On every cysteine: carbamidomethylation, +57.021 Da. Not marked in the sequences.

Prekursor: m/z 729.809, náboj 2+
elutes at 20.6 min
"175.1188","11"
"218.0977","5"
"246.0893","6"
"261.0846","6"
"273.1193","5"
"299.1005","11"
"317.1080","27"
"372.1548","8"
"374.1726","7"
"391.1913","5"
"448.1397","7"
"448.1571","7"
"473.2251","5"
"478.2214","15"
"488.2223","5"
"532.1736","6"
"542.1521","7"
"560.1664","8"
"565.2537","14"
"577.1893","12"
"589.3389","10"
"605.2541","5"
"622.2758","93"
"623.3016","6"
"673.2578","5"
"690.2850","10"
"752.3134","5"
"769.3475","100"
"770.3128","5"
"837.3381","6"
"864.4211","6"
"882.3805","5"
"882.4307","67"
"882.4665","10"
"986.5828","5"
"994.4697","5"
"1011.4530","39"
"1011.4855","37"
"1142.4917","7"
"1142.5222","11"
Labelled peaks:
y1 +R 175.1188
y3 +TD 391.1913
y4 +S 478.2214
y5 +S 565.2537
y6 +G 622.2758
y7 +F 769.3475
y8 +L 882.4307
y9 +E 1011.4855
y10 +M 1142.5222
b3 +DSN 317.1080
b4 +M 448.1571
b5 +E 577.1893
b6 +L 690.2850
b7 +F 837.3381
y2-NH3 273.1193
y3-NH3 374.1726
y6-NH3 605.2541
y7-NH3 752.3134
y8-H2O 864.4211
b3-H2O 299.1005
b5-NH3 560.1664
b6-NH3 673.2578
int. NM 246.0893
Proposed peptide: DSNMELFGSSTDR
Posterior probability: 0.99
PTMs: none | Theoretical neutral mass: 1457.6093 Da | Backbone bonds with an ion: 9 of 12 | Precursor neutral mass: 1457.603 Da

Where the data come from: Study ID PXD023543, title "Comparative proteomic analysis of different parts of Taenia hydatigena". Taxon: Taenia hydatigena. The sample was digested using trypsin. MS used: TripleTOF 5600.